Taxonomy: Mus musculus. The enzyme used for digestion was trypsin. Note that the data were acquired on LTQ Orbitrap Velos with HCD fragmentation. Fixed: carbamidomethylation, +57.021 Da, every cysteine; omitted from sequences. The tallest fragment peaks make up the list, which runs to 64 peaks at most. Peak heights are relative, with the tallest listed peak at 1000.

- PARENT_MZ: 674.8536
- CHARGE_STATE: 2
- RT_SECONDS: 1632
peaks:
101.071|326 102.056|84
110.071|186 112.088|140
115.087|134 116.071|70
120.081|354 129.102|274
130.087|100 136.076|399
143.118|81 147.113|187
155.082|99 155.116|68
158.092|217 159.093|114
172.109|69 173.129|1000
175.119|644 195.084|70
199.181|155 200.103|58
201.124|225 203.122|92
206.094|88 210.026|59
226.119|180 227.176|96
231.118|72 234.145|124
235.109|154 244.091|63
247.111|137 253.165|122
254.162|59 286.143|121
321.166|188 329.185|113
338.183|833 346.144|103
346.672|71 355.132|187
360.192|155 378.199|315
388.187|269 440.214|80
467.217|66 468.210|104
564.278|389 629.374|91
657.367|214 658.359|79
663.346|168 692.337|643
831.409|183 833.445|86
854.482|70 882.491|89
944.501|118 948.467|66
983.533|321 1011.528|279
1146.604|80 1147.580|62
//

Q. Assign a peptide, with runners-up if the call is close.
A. (pyro)-QYLLRPQEYR
Match probability: 99%

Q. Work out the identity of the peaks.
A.
y1	175.119
y2	338.183
y5	692.337
y5(2+)	346.672
b3	388.187
b5	657.367
b7	882.491
b8	1011.528
y1-NH3	158.092
y6-NH3	831.409
y7-NH3	944.501
a3	360.192
a5	629.374
a8	983.533
imm. Q	101.071
imm. E	102.056
imm. R-NH3	112.088
imm. Y	136.076

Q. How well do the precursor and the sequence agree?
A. The m/z should be 674.8540 in theory, so the error is -0.7 ppm.